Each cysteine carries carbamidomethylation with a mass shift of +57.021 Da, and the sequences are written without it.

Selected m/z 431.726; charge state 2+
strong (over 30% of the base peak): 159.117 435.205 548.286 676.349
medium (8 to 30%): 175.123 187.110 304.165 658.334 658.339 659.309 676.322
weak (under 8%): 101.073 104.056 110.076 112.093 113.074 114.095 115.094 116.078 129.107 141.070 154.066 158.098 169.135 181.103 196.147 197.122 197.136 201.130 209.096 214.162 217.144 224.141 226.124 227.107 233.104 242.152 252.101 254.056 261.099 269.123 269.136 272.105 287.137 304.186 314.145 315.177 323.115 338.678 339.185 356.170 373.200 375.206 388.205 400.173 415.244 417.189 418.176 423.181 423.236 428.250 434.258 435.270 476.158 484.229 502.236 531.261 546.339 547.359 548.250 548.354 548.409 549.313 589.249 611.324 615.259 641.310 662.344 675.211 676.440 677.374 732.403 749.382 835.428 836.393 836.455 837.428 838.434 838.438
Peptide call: SVQLMER
Probability: 99%
Next best: n/a
Modified residues: none
Elemental formula: C35H63N11O12S
Explained intensity: 58%
Protein: Complement C3 (C3, P01027)
Protein positions: 671-677
Order not fixed by the main ion series: none
Peaks accounted for:
| m/z | ion |
|---|---|
| 676.349 | y5 |
| 159.117 | a2 |
| 548.286 | y4 |
| 435.205 | y3 |
| 659.309 | y5-NH3 |
| 304.165 | y2 |
| 175.123 | y1 |
| 187.110 | b2 |
| 658.334 | y5-H2O |
| 242.152 | internal QL |
| 287.137 | y2-NH3 |
| 418.176 | y3-NH3 |
| 338.678 | y5²⁺ |
| 531.261 | y4-NH3 |
| 417.189 | y3-H2O |
| 428.250 | b4 |
| 502.236 | internal QLME |
| 388.205 | y6²⁺ |

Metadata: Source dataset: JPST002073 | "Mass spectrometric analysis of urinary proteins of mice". This one is from Mus musculus. Recorded for this sample: material: urine. Cleavage enzyme: trypsin. Source instrument: TripleTOF 5600.